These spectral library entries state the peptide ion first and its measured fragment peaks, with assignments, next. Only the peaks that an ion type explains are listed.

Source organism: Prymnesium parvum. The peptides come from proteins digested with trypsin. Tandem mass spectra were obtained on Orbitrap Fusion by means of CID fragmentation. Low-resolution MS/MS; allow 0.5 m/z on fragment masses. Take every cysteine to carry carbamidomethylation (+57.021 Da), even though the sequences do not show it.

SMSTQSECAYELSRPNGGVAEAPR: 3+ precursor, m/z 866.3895
	389.1/142 = b4-H2O+
	517.3/134 = b5-H2O+
	535.3/148 = b5+
	605.9/301 = y12++
	622.2/139 = b6+
	662.3/287 = y13++
	726.9/188 = y14++
	737.9/146 = b13++
	751.4/110 = b7+
	793.8/346 = y22+++
	806.9/127 = b14-H2O++
	815.8/200 = b14++
	844.1/181 = y16++
	855.4/125 = b15-H2O++
	923.9/737 = y17++
	967.5/378 = y10+
	988.5/369 = y18++
	1032.0/999 = y19++
	1096.1/488 = y20++
	1145.5/112 = b10+
	1146.6/291 = y21++
	1190.1/591 = y22++
Probability correct: 99%

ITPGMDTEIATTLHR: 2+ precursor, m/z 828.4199
	425.2/20 = y3+
	526.3/35 = y4+
	627.4/53 = y5+
	698.4/114 = y6+
	699.4/28 = y6+ isotope
	716.4/35 = b7+
	721.4/999 = y13++
	819.4/221 = precursor-H2O++
	958.5/30 = b9+
	1041.6/43 = y9+
	1441.7/35 = y13+
Probability correct: 99%

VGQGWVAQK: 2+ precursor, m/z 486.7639
	147.2/84 = y1+
	157.1/97 = b2+
	257.1/91 = a3+ or y2-H2O+
	275.2/104 = y2+
	285.2/259 = b3+
	314.2/58 = a4+
	329.2/39 = y3-NH3+
	342.2/90 = b4+
	346.2/457 = y3+
	408.7/583 = y7++
	437.3/157 = y8++
	445.3/342 = y4+
	477.8/545 = precursor-H2O++
	500.2/84 = a5+
	511.2/44 = b5-NH3+
	528.3/231 = b5+
	627.3/176 = b6+
	631.4/222 = y5+
	688.4/999 = y6+
	698.4/74 = b7+
	809.4/61 = b8-NH3+
	816.4/130 = y7+
	826.5/315 = b8+
	873.5/308 = y8+
Probability correct: 99%